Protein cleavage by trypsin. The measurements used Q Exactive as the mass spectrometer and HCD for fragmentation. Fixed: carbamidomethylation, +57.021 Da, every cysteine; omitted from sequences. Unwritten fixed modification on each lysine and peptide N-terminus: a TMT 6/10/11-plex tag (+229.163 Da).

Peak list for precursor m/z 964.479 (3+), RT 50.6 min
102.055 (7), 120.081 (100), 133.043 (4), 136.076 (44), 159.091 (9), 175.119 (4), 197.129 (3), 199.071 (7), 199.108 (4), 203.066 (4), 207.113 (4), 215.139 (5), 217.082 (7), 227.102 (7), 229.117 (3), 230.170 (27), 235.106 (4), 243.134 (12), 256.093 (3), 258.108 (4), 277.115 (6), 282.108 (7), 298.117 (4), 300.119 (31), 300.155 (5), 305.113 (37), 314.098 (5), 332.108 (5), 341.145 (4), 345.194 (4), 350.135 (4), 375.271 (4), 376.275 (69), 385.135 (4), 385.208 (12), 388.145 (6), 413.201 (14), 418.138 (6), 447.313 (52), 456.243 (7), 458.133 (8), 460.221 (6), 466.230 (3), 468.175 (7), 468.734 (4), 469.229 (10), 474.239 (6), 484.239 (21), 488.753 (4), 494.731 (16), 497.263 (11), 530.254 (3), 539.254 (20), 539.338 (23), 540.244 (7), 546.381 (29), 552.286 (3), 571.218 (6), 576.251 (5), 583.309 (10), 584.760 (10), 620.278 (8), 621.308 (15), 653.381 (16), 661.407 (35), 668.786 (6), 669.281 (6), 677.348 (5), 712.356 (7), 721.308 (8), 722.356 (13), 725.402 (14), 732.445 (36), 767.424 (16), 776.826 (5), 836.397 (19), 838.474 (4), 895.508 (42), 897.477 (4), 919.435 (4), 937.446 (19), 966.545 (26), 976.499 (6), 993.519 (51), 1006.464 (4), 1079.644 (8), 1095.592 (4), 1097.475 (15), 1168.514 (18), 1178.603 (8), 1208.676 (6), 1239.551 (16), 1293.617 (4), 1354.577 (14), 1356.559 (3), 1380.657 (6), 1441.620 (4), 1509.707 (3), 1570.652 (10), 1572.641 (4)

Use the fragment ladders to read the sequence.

Precursor m/z = 964.479, charge = 3+, neutral mass = 2890.415 Da.

Beginning at water plus a proton (19.018), read the y ions from the C-terminus:
y1 376.275: +357.257 = K(+229.16)
y2 447.313: +71.038 = A
y3 546.381: +99.068 = V
y4 661.407: +115.026 = D
y5 732.445: +71.038 = A
y6 895.508: +163.063 = Y
y7 966.545: +71.037 = A
y9 1208.676: +242.131 = a mass that would fit E + L/I
Whole peptide (MH+) minus the last y ion: 1682.75 = an open gap

b series, reading in from the N-terminus, initial value a proton (1.007):
b1 345.194: +344.187 = D with the terminal +229.16
b2 474.239: +129.045 = E
b3 621.308: +147.069 = F
b4 722.356: +101.048 = T
b5 836.397: +114.041 = N
b6 937.446: +101.049 = T
b7 1097.475: +160.029 = C(+57.02)
b8 1168.514: +71.039 = A
b9 1239.551: +71.037 = A
b10 1354.577: +115.026 = D
b11 1441.620: +87.043 = S
b12 1570.652: +129.032 = E

Joining the ladders at b 1570.652 and y 1208.676: 113.10 = L/I

That gives DEFTNTCAADSEL<gap 242.131>AYADVAK; these steps do not settle the rest. L = Leu or Ile.

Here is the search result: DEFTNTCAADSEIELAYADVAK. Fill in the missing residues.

The gap of 242.131 is EL, calculated 242.127.
Whole peptide: calculated 2890.395 Da, measured 2890.415.

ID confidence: 99%
Peaks accounted for:
  102.055 Imm-E
  120.081 Imm-F
  133.043 Imm-C(cam)
  136.076 Imm-Y
  199.071 int SE-H2O
  203.066 int DS
  207.113 int AY-CO
  215.139 int EI-CO
  217.082 int SE
  230.170 cleaved tag
  235.106 int AY
  243.134 int EI
  258.108 int AAD
  314.098 int DSE-H2O
  332.108 int DSE
  345.194 b1
  350.135 int YAD
  376.275 y1
  418.138 int CAAD
  447.313 y2
  474.239 b2
  546.381 y3
  621.308 b3
  661.407 y4
  722.356 b4
  732.445 y5
  836.397 b5
  895.508 y6
  919.435 b6-H2O
  937.446 b6
  966.545 y7
  1097.475 b7
  1168.514 b8
  1208.676 y9
  1239.551 b9
  1354.577 b10
  1441.620 b11
  1570.652 b12